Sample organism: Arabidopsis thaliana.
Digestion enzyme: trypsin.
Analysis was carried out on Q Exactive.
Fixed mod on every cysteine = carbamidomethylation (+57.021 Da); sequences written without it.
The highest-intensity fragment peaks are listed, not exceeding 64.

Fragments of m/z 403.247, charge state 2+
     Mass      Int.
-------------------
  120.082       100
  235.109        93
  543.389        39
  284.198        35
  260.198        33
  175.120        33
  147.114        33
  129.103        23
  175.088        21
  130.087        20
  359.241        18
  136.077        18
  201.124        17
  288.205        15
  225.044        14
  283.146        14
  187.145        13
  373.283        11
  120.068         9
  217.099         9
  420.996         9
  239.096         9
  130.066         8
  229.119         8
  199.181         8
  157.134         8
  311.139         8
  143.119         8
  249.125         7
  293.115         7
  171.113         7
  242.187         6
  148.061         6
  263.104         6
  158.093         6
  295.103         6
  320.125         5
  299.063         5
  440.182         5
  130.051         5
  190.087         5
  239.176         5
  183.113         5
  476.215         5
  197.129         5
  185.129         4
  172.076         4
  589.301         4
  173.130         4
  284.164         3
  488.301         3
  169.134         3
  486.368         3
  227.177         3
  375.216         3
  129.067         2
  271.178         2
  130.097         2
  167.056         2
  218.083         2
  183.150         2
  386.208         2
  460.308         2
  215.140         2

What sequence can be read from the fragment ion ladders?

In neutral form, the 2+ precursor at m/z 403.247 has a mass of 804.479 Da.

From the C-terminus, the y series, with water plus one proton (19.018) as its origin:
y1 147.114: +128.096 = K
y2 260.198: +113.084 = L/I
y3 373.283: +113.085 = L/I
y4 486.368: +113.085 = L/I
y5 543.389: +57.021 = G
From the last y ion up to MH+: 262.10 = possibly D + F, or M + M (order not shown)

b series, N-terminal residue first, counted from a proton (1.007):
b2 263.104: +262.097 = possibly D + F, or M + M (order not shown)
b3 320.125: +57.021 = G

What the steps support is [262.097]GLLLK; they leave the rest open. L stands for leucine or isoleucine, which have the same mass.

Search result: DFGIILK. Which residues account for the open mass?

262.097: DF, 262.095 by calculation
Its calculated mass is 804.475 Da, and the precursor gives 804.479.

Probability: 98%
Peak assignments: y1 147.11 | y2 260.20 | y3 373.28 | y4 486.37 | y5 543.39 | b2 263.10 | b3 320.13 | y1-H2O 129.10 | y1-NH3 130.09 | y2-H2O 242.19 | a2 235.11 | GI-CO internal 143.12 | GI internal 171.11 | II-CO internal 199.18 | II internal 227.18 | GII internal 284.20 | immonium F 120.08